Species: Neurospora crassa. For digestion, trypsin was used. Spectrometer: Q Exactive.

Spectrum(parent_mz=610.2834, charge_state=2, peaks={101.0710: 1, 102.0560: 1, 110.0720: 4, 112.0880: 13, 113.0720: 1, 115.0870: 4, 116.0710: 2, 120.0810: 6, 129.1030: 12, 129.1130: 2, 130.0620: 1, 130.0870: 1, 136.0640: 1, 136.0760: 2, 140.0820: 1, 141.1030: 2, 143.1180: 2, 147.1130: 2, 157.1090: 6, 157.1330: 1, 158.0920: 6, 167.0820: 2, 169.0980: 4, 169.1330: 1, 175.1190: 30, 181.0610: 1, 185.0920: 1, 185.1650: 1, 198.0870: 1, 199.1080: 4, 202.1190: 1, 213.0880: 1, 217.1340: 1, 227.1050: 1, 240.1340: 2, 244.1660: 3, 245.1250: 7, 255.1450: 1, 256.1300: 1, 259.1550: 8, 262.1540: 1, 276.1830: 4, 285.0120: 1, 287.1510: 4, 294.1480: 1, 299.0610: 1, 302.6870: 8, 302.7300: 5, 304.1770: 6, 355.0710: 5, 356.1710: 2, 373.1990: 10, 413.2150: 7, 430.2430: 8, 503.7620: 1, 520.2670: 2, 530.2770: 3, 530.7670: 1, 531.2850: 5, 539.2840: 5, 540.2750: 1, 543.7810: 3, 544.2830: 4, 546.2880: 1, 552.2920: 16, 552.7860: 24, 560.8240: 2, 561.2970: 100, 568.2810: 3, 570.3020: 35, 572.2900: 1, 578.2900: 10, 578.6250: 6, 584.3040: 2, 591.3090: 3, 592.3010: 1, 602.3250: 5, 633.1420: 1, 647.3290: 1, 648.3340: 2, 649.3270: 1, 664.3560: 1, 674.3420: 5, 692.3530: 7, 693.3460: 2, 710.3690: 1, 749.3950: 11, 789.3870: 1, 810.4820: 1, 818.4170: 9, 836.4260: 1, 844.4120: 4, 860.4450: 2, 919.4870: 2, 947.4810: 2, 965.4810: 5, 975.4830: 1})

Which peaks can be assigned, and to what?
  175.1190 y1
  262.1540 y2
  430.2430 y4
  531.2850 y5
  602.3250 y6
  749.3950 y7
  304.1770 b2
  157.1090 y1-H2O
  158.0920 y1-NH3
  245.1250 y2-NH3
  413.2150 y4-NH3
  818.4170 y8-H3PO4
  965.4810 y9-H3PO4
  287.1510 b2-NH3
  373.1990 b3-H3PO4
  520.2670 b4-H3PO4
  591.3090 b5-H3PO4
  692.3530 b6-H3PO4
  860.4450 b8-H3PO4
  947.4810 b9-H3PO4
  129.1130 a1
  276.1830 a2
  561.2970 parent-H3PO4^2
  141.1030 internal-PA-CO
  169.0980 internal-PA
  199.1080 internal-TP
  256.1300 internal-PAS
  112.0880 imm. R-NH3
  120.0810 imm. F

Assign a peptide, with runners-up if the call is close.
RFS(+79.97)FATPASR, 99%

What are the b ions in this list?
b2.

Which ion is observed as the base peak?
The peak at m/z 561.2970 is the ion parent-H3PO4^2, which here means the whole peptide after loss of phosphoric acid.